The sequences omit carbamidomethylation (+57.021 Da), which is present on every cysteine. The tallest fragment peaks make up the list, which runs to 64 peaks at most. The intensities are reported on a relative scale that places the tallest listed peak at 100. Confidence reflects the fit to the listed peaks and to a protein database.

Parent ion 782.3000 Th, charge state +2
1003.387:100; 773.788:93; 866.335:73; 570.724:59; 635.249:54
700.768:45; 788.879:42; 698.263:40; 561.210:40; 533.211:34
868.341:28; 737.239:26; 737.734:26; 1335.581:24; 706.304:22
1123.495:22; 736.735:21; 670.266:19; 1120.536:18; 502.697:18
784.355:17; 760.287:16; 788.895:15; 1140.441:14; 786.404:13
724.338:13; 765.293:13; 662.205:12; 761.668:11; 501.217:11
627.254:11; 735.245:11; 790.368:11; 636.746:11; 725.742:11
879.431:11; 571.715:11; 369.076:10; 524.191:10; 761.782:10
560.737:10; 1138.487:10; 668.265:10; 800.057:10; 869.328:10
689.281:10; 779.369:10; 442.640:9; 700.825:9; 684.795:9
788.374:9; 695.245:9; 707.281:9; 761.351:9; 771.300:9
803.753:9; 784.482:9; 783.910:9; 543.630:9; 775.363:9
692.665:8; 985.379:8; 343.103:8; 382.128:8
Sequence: YMEHHCNNSTDR
How sure: very high, 99%
Error: -8.7 ppm
Share of listed intensity explained: 49%
Backbone bonds with an ion: 7 of 11
Neutral mass: 1562.585 Da
Cleavage: one end was not made by the enzyme
Stretches of unproven order: N7-D11
Marked peaks: 533.211 = a_4, 561.210 = b_4, 570.724 = y_9 2+, 635.249 = y_10 2+, 670.266 = a_5, 689.281 = y_6-NH3, 695.245 = b_11 2+, 698.263 = b_5, 700.768 = y_11 2+, 706.304 = y_6, 773.788 = prec-NH3 2+, 866.335 = y_7, 985.379 = y_8-H2O, 1003.387 = y_8, 1140.441 = y_9

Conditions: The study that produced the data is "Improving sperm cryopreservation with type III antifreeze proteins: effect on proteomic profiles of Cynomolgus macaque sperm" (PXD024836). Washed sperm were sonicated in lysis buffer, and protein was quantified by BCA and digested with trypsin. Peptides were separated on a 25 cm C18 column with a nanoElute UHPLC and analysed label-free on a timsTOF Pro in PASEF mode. Sample conditions: organism: Macaca fascicularis; material: sperm. The sample was digested using trypsin. The peptides were measured on timsTOF Pro.